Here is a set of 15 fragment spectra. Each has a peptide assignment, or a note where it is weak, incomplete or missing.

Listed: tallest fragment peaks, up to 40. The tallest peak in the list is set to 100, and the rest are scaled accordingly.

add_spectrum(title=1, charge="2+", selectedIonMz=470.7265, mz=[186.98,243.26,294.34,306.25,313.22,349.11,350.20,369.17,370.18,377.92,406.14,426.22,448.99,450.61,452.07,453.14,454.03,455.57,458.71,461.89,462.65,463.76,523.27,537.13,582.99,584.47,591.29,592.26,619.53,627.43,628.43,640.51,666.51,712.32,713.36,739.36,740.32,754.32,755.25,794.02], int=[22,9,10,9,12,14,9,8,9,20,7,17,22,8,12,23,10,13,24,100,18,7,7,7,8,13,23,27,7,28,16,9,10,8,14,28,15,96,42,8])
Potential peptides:
1) GEYVDMVK - 50%
2) anything else - 50%
Peak identities: 186.98 b2; 377.92 y6++; 448.99 b4; 461.89 prec-H2O++; 591.29 y5; 754.32 y6; 755.25 y6 isotope

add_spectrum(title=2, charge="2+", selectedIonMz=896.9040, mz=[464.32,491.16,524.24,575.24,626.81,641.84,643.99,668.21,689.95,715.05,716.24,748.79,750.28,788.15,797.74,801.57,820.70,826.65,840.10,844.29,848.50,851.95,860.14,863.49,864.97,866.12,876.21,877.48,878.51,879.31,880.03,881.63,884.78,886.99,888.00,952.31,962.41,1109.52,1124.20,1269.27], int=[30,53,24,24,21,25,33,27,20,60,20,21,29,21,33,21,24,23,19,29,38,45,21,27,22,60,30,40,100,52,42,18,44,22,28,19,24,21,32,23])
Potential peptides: none found

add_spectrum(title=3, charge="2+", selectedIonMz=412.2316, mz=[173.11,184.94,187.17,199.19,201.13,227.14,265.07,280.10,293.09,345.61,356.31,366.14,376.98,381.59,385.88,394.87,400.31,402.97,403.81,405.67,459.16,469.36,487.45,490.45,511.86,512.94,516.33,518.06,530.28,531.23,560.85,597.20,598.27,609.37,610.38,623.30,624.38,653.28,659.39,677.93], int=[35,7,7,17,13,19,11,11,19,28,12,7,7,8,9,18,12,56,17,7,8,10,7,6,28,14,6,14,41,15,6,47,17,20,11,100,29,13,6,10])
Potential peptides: unknown

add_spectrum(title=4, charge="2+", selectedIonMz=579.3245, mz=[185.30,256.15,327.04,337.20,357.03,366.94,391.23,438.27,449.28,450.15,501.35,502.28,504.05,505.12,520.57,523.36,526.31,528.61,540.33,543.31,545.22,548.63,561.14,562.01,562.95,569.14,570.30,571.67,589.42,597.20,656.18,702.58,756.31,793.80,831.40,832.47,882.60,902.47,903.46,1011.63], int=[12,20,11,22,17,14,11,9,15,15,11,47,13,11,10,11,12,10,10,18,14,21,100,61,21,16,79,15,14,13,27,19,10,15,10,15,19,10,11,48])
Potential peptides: no reliable match

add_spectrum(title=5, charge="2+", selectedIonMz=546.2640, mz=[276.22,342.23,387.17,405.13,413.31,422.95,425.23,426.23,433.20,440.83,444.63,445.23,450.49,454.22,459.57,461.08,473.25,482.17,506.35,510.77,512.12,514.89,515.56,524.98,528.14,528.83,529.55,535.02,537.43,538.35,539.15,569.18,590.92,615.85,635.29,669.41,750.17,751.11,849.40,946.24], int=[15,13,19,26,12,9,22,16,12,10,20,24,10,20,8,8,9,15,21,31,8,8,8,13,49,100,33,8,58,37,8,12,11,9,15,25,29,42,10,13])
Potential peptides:
1) ELVDETETR - 99%
Calculated mass: 1090.5142 Da | Bond coverage: 6 of 8 | Residues the ladder does not order: E1-L2, T8-R9
Peak identities: 276.22 y2; 342.23 b3; 387.17 y3-H2O; 405.13 y3; 425.23 y7++; 506.35 y4; 537.43 prec-H2O++; 635.29 y5; 669.41 b6-H2O; 750.17 y6; 849.40 y7

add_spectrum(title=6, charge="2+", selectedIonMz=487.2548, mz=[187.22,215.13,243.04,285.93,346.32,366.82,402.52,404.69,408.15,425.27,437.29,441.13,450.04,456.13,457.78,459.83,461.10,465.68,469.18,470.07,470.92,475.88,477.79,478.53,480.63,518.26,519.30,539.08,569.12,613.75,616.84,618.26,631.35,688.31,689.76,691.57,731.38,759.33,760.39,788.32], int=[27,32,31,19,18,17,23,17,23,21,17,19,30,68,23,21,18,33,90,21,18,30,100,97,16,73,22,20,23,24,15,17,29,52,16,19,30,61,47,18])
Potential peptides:
1) (ac)-ATMDGLPVK - 45%
2) anything else - 55%
Peak identities: 187.22 a2; 215.13 b2; 346.32 b3; 456.13 y4; 461.10 b4; 478.53 prec-H2O++; 518.26 b5; 519.30 b5 isotope; 631.35 b6; 759.33 y7

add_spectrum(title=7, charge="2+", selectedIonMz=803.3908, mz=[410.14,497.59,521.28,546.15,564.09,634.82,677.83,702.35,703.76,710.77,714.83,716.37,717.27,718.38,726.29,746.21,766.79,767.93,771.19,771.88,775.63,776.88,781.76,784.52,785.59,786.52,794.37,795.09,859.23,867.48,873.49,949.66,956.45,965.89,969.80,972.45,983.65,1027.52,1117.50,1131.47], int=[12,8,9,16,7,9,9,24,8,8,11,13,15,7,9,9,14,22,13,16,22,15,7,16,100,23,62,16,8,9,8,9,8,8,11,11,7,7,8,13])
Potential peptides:
1) SSYHELTEIAEQAK - 70%
2) anything else - 30%
Peak identities: 546.15 y5; 634.82 y11++; 716.37 y12++; 717.27 b6; 718.38 b6 isotope; 794.37 prec-H2O++; 1131.47 y10 or b10

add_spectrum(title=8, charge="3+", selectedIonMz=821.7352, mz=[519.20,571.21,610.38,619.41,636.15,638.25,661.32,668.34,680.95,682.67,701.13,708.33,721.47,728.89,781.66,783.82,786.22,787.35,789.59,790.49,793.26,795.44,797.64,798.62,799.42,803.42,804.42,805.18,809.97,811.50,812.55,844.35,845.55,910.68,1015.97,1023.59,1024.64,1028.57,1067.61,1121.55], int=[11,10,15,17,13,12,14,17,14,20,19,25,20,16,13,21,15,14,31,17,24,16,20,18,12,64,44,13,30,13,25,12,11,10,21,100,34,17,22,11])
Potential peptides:
1) AGDSSPEELANAMQTHGSPVPIVR - 60%
2) anything else - 40%
Peak identities: 661.32 y12++; 789.59 y15++; 811.50 b16-H2O++; 910.68 y17++; 1023.59 y19++

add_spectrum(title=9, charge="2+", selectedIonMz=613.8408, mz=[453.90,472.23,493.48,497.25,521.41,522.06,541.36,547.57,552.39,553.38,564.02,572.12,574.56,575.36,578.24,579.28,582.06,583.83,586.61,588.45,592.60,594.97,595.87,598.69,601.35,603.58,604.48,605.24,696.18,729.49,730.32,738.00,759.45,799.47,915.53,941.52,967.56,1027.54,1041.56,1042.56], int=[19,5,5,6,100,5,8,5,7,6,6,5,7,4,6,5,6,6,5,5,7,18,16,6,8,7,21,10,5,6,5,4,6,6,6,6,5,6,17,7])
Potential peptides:
1) GQPQGEVSIALK - 50%
2) anything else - 50%
Peak identities: 521.41 y10++; 759.45 y7; 799.47 y8-NH3; 967.56 b10; 1041.56 y10; 1042.56 y10 isotope

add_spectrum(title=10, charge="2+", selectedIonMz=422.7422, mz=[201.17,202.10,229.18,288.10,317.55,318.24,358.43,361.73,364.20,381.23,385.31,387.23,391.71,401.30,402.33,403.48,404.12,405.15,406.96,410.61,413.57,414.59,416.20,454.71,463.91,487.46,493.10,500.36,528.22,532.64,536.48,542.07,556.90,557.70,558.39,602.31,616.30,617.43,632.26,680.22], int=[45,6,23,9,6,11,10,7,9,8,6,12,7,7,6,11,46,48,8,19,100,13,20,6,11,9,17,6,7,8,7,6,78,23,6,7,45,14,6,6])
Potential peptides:
1) DIEAVGLK - 55%
2) anything else - 45%
Peak identities: 201.17 a2; 229.18 b2; 358.43 b3; 401.30 a4; 413.57 prec-H2O++; 416.20 y4; 487.46 y5; 500.36 a5; 528.22 b5; 616.30 y6; 617.43 y6 isotope

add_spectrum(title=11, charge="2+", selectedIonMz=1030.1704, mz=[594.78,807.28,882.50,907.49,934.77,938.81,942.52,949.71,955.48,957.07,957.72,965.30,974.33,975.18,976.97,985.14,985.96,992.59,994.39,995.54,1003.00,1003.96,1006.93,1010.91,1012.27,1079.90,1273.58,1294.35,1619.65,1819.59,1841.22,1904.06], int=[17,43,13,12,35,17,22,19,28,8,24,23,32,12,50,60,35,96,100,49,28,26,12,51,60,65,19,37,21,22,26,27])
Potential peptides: no confident match

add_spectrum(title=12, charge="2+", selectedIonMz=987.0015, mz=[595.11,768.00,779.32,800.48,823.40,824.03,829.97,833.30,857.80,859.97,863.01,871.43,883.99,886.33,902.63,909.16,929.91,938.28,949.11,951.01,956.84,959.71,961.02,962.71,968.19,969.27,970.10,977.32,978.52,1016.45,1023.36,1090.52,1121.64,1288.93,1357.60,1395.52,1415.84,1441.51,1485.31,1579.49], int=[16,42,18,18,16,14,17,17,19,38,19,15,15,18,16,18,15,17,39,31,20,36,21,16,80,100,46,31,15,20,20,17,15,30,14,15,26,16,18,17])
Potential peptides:
1) FAVDALNLDQGDEPIVTR - 20%
2) LKKIDDEDSVVNAGNPMK - 15%
3) anything else - 65%
Peak identities, taking the likeliest candidate: 886.33 y8

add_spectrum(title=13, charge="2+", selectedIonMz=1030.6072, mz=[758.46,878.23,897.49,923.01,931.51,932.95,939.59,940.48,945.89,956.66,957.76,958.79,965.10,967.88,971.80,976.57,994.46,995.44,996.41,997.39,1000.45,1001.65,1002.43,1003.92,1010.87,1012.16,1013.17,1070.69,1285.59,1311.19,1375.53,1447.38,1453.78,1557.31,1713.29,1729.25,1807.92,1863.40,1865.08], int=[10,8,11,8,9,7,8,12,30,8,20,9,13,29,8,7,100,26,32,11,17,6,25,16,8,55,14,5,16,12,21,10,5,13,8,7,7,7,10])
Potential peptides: no peptide assigned

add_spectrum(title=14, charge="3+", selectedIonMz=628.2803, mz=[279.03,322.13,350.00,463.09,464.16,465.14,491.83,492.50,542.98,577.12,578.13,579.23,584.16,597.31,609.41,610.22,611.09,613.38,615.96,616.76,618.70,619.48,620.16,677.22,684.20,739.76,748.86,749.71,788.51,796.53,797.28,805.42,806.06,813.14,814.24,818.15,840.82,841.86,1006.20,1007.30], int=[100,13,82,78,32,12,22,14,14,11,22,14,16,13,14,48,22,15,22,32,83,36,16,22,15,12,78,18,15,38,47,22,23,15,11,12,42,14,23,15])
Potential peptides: unassigned

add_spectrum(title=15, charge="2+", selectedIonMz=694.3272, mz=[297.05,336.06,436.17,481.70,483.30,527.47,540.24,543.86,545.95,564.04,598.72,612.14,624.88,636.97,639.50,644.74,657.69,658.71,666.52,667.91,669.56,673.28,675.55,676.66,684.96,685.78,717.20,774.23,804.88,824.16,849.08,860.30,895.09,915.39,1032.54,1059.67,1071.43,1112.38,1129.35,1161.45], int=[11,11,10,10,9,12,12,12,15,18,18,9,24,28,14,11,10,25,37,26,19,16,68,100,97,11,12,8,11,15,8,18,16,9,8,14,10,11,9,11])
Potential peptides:
1) QVEVM(ox)MNGPGPGR - 45%
2) QVEVMM(ox)NGPGPGR - 45%
Peak identities, taking the likeliest candidate: 483.30 y5; 540.24 y6; 684.96 prec-H2O++; 717.20 b6-NH3; 915.39 y9-NH3

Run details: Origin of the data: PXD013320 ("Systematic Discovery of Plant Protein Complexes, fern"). The sample is from Ceratopteris richardii. Frozen fronds powdered, extracted in Tris/NaCl/NP40 buffer, fractionated by SEC (BioSep SEC-s4000), SP3 bead digestion with trypsin, C18 desalting, Orbitrap Fusion data-dependent CID, 75 min gradient. Digestion of the proteins employed trypsin. Acquisition instrument: Orbitrap Fusion. Fragments were measured at unit resolution, so match them within 0.5 m/z.